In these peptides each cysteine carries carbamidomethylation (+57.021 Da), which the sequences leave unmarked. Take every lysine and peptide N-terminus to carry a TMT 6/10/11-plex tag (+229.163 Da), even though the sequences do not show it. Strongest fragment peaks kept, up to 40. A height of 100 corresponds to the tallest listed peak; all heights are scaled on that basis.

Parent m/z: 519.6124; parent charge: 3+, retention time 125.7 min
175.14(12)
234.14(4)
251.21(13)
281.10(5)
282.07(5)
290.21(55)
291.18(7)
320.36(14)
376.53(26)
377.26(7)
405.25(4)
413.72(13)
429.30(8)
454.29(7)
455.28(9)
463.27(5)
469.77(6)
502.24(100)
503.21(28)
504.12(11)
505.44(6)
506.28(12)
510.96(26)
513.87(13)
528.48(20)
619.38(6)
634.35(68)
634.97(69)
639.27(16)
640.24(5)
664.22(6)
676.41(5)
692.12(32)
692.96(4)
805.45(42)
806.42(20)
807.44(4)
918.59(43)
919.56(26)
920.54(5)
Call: YIIGELHPDDR
Conf.: secure, 99%
Modifications: only the fixed ones | Chemical formula: C67[13C]4H110N17[15N]O21 | Precursor mass error: -2.8 ppm | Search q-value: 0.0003 | Observed mass: 1555.815 Da | Specificity: one end was not made by the enzyme
Fragment ions:
175.14  y1
290.21  y2
320.36  y5^2+
376.53  y6^2+
405.25  y3
469.77  y8^2+
502.24  y4
503.21  y4 isotope
506.28  b2
513.87  prec-18^3+
528.48  b7^2+
619.38  b3
634.35  b9^2+
639.27  y5
640.24  y5 isotope
676.41  b4
692.12  b10^2+
805.45  b5
806.42  b5 isotope
918.59  b6
919.56  b6 isotope

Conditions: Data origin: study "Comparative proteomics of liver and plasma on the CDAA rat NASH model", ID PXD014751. Organism of origin: Rattus norvegicus. The sample: strain: Han Wistar (RjHan:WI); time: 12 weeks on diet; diet: CDAA and CSAA animals mixed in one TMT plex. Protein digestion was performed with trypsin. The mass spectrometer used was Orbitrap Fusion Lumos, with CID as the fragmentation method. The fragment scans are low resolution (about ±0.5 m/z).